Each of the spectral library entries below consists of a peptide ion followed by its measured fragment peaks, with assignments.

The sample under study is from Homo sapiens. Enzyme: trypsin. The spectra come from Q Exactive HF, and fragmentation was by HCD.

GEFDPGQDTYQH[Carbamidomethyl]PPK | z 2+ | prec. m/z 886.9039
127.087 : 31
129.103 : 31 y1-H2O
141.066 : 11
143.082 : 21
147.114 : 20 y1
155.082 : 27
159.077 : 23 a2
169.134 : 18
171.078 : 62
175.120 : 26
187.072 : 42 b2
188.106 : 12
204.136 : 13
216.098 : 18
242.113 : 11
244.092 : 20
244.171 : 15
263.103 : 13
268.132 : 15
272.178 : 19
283.140 : 14
285.162 : 21
300.120 : 31
310.179 : 19
329.200 : 17
339.210 : 21
341.222 : 70 y3
357.139 : 14
367.203 : 18
371.198 : 14
372.180 : 17
398.165 : 19
415.146 : 20
424.219 : 11
477.732 : 37
519.242 : 13
535.292 : 12 y4
543.202 : 11
561.267 : 11
586.284 : 14
606.842 : 22
614.288 : 13 y10++
615.305 : 11
643.283 : 19
643.783 : 22
654.302 : 20 y11-NH3++
662.822 : 100 y11++
663.804 : 15
672.288 : 15
679.345 : 28
687.334 : 25
700.794 : 21
701.290 : 23
702.330 : 12
710.356 : 11
743.353 : 39
744.357 : 46
750.348 : 17
751.334 : 15
757.358 : 11
761.336 : 20
784.908 : 55
785.398 : 48
786.376 : 13
802.372 : 12
807.408 : 21
815.393 : 11
826.408 : 17 y6
842.387 : 11
843.385 : 18
857.406 : 48
859.427 : 15
869.432 : 12
871.424 : 22
873.405 : 11
877.965 : 21
878.401 : 23 precursor-NH3++
881.422 : 13
898.461 : 21
910.427 : 11 y7-NH3
922.464 : 11
927.465 : 18 y7
954.463 : 60
976.488 : 13
977.366 : 35
984.428 : 29
985.445 : 18
1011.477 : 67
1042.498 : 19 y8
1122.516 : 26
1147.461 : 15
1221.582 : 15
1222.576 : 20
1285.552 : 16
1286.567 : 21
1287.549 : 13
1296.640 : 12
1324.629 : 28 y11
1343.587 : 12
1344.572 : 11
Certainty: 90%